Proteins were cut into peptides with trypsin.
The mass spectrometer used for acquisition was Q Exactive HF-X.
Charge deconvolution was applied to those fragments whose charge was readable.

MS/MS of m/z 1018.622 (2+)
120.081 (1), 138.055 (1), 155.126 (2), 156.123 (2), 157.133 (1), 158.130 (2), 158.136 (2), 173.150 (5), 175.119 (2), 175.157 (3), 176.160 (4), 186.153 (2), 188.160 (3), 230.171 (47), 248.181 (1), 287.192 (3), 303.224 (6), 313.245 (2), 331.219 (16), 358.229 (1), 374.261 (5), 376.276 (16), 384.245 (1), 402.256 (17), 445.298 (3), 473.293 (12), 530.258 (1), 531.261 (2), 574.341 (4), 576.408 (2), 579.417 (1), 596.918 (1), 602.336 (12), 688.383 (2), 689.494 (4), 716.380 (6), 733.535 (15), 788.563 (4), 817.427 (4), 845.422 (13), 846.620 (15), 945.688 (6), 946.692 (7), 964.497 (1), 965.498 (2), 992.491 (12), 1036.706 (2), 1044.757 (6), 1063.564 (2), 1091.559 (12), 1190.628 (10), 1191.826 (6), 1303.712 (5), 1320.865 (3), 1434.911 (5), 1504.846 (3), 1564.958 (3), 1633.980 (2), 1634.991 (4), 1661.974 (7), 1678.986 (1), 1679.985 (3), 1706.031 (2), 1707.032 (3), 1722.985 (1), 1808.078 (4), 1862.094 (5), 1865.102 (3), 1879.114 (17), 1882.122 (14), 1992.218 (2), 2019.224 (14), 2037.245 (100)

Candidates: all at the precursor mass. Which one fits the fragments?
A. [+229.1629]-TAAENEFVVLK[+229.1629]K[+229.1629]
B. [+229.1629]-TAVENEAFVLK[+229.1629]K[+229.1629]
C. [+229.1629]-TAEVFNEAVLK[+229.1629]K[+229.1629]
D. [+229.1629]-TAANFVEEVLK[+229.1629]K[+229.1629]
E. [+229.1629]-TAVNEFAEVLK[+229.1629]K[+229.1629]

It is A, [+229.1629]-TAAENEFVVLK[+229.1629]K[+229.1629]. Ion types: b and y; matched: 20 for A, 11 for B, 11 for C, 12 for D and 11 for E.

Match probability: 99%
Assigned peaks: 120.081 imm F, 230.171 tag ion, 303.224 a1, 331.219 b1, 374.261 a2, 376.276 y1, 384.245 b2-H2O, 402.256 b2, 445.298 a3, 473.293 b3, 574.341 a4, 602.336 b4, 688.383 a5, 716.380 b5, 733.535 y2, 817.427 a6, 845.422 b6, 846.620 y3, 945.688 y4, 946.692 y4 isotope, 964.497 a7, 992.491 b7, 1044.757 y5, 1063.564 a8, 1091.559 b8, 1190.628 b9, 1191.826 y6, 1303.712 b10, 1320.865 y7, 1434.911 y8, 1634.991 y10, 1706.031 y11, 1707.032 y11 isotope